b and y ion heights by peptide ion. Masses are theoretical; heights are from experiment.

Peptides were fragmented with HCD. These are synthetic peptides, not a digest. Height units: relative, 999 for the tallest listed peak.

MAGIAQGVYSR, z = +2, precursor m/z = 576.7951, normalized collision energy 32
175.119 42 y1
203.085 293 b2
260.106 506 b3
262.151 47 y2
355.185 15 y6^2+
373.190 74 b4
390.704 19 y7^2+
425.214 110 y3
444.228 19 b5
447.246 6 y8^2+
475.756 3 y9^2+
511.275 9 y10^2+
524.283 48 y4
572.286 9 b6
581.304 418 y5
629.308 6 b7
709.363 361 y6
728.376 2 b8
780.400 999 y7
893.484 68 y8
950.505 381 y9
1021.543 132 y10

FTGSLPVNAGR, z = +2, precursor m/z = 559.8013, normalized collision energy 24
175.119 5 y1
232.140 15 y2
249.123 194 b2
303.178 13 y3
306.145 12 b3
307.174 65 y6^2+
363.716 22 y7^2+
393.177 70 b4
407.233 1 y8^2+
417.220 25 y4
435.743 12 y9^2+
486.267 47 y10^2+
506.261 102 b5
516.289 19 y5
603.314 2 b6
613.342 999 y6
702.382 3 b7
726.426 94 y7
813.458 50 y8
816.425 1 b8
870.479 373 y9
887.462 2 b9
971.527 37 y10

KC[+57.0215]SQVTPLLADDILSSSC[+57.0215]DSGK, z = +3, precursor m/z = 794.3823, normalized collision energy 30
147.113 106 y1
204.134 90 y2
291.166 139 y3
401.200 60 b7^2+
406.193 62 y4
457.742 70 b8^2+
514.284 102 b9^2+
549.802 214 b10^2+
566.224 97 y5
603.292 189 b5
653.256 260 y6
664.829 170 b12^2+
704.340 460 b6
740.288 455 y7
827.320 999 y8
839.404 110 y16^2+
914.476 478 b8
940.404 764 y9
1027.560 238 b9
1053.488 117 y10
1168.515 104 y11
1283.542 102 y12
1328.651 284 b12

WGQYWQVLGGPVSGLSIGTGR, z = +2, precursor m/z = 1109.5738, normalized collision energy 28
175.119 72 y1
232.140 56 y2
372.167 179 b3
390.210 208 y4
503.294 75 y5
535.230 115 b4
590.326 161 y6
721.309 148 b5
760.431 125 y8
842.462 37 y17^2+
847.463 193 y9
849.368 123 b6
948.436 226 b7
1043.584 404 y11
1061.520 180 b8
1118.542 66 b9
1157.627 999 y13
1175.563 99 b10
1270.711 753 y14
1369.780 404 y15
1371.684 50 b12
1497.838 258 y16
1683.918 94 y17

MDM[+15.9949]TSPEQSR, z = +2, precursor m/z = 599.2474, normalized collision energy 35
175.119 78 y1
247.075 137 b2
262.151 86 y2
308.656 76 y5^2+
352.172 10 y6^2+
390.210 110 y3
394.110 139 b3
476.214 23 y8^2+
495.158 13 b4
519.252 38 y4
616.305 999 y5
703.337 551 y6
804.385 491 y7
951.420 79 y8
1066.447 79 y9

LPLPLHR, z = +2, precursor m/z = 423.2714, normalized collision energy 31
175.119 89 y1
211.144 349 b2
261.661 213 y4^2+
312.178 27 y2
318.203 39 y5^2+
324.228 31 b3
366.729 139 y6^2+
425.262 36 y3
522.315 999 y4
635.399 225 y5
732.452 189 y6

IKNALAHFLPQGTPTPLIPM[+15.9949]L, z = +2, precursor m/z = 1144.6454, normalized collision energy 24
279.137 15 y2
376.190 999 y3
489.274 49 y4
699.411 79 y6
748.446 22 b7
795.444 30 b15^2+
895.515 37 b8
897.511 53 y8
900.512 124 b17^2+
957.054 509 b18^2+
1005.580 17 b19^2+
1008.599 186 b9
1079.098 20 b20^2+
1233.710 23 b11
1280.692 119 y12
1391.779 58 b13
1589.880 52 b15
1800.017 27 b17
1913.101 289 b18

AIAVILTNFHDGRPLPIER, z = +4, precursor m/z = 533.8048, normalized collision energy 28
175.119 41 y1
185.128 607 b2
256.166 364 b3
294.184 17 y7^3+
355.234 112 b4
397.219 15 y10^3+
468.318 21 b5
469.283 193 y8^2+
470.261 24 b13^3+
484.257 58 y12^3+
517.939 239 y13^3+
526.796 62 y9^2+
555.634 535 y14^3+
593.328 999 y15^3+
595.325 154 y10^2+
626.351 346 y16^3+
650.030 839 y17^3+
668.860 148 y11^2+
724.435 49 y6
725.881 261 y12^2+
776.405 800 y13^2+
832.947 686 y14^2+
889.489 375 y15^2+

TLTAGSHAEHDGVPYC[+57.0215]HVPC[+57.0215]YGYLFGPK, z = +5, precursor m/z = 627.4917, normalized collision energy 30
147.113 37 y1
215.139 512 b2
244.166 180 y2
301.187 375 y3
316.187 37 b3
448.255 485 y4
561.340 327 y5
589.265 311 b12^2+
601.289 465 y10^2+
611.937 28 b17^3+
619.953 140 y15^3+
638.799 143 b13^2+
650.823 29 y11^2+
724.403 215 y6
781.424 479 y7
799.368 61 y13^2+
868.391 26 y22^3+
916.409 40 y24^3+
917.402 51 b17^2+
929.426 417 y15^2+
944.488 299 y8
1104.518 101 y9
1201.571 999 y10
1276.592 74 b13
1300.639 76 y11
1437.698 25 y12

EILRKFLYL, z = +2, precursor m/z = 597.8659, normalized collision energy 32
132.102 139 y1
243.134 195 b2
295.165 909 y2
394.245 96 b6^2+
408.249 32 y3
450.787 124 b7^2+
476.803 68 y7^2+
512.319 93 b4
532.319 176 b8^2+
533.345 109 y8^2+
640.414 214 b5
683.413 31 y5
787.482 428 b6
839.514 127 y6
900.567 999 b7
952.598 339 y7
1063.630 144 b8

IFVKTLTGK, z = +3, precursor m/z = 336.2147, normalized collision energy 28
147.113 127 y1
204.134 238 y2
261.160 74 b2
305.182 417 y3
324.208 168 y6^2+
351.731 8 b6^2+
373.742 134 y7^2+
418.266 182 y4
447.276 332 y8^2+
519.314 753 y5
589.371 28 b5
647.409 999 y6
746.477 182 y7

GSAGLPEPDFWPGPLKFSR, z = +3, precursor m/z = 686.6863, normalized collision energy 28
216.098 8 b3
273.119 106 b4
386.203 123 b5
451.266 44 y8^2+
483.256 8 b6
617.840 25 y10^2+
723.880 506 y12^2+
788.401 35 y13^2+
804.473 23 y7
836.928 999 y14^2+
893.470 40 y15^2+
901.525 302 y8
921.981 55 y16^2+
957.499 9 y17^2+
1087.605 39 y9
1234.673 13 y10
1446.753 29 y12

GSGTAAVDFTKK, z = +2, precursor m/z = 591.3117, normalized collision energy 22
145.061 97 b2
147.113 192 y1
275.208 95 y2
303.130 418 b4
374.167 294 b5
376.255 96 y3
404.732 11 y7^2+
440.250 137 y8^2+
445.204 165 b6
490.774 316 y9^2+
519.285 999 y10^2+
523.324 291 y4
544.273 136 b7
562.801 203 y11^2+
638.351 420 y5
659.299 138 b8
737.419 464 y6
806.368 25 b9
808.456 665 y7
879.493 538 y8
907.416 22 b10
1035.510 64 b11
1037.563 93 y10